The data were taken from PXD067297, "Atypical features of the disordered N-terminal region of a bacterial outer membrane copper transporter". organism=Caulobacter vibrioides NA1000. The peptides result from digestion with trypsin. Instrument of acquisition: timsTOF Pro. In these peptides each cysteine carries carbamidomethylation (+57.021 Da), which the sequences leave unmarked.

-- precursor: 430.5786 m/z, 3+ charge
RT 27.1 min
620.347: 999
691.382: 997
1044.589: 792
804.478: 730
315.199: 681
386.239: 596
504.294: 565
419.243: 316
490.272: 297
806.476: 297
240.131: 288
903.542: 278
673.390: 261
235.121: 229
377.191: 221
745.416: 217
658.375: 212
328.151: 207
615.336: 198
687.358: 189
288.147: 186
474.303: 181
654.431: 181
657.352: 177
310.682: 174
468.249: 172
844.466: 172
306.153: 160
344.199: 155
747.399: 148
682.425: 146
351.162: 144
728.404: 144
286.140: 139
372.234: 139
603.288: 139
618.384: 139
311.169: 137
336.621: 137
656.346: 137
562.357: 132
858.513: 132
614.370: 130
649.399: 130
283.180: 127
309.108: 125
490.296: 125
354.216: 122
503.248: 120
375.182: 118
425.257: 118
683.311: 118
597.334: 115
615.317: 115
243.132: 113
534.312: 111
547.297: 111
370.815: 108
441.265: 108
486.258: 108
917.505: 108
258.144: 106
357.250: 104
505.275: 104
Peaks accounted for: 315.199 (y(3)); 386.239 (y(4)); 620.347 (y(6)); 310.682 (y(6)^2); 691.382 (y(7)); 804.478 (y(8)); 903.542 (y(9)); 286.140 (b(3)); 486.258 (b(5)); 1044.589 (y(11)-17); 468.249 (b(5)-18); 258.144 (a(3)); 377.191 (internal-APHA); 419.243 (internal-IAPH)
First choice: DIGTVIAPHAPAK
Est. probability: 0.99
Other possibilities: n/a
Mods: none; Chemical formula: C58H96N16O17; Bond coverage: 7 of 12; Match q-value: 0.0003; Protein: Cytidylate kinase (cmk, B8H6A7); Location: 116-128; Order taken from the database: D1-G3, P8-H9, P11-K13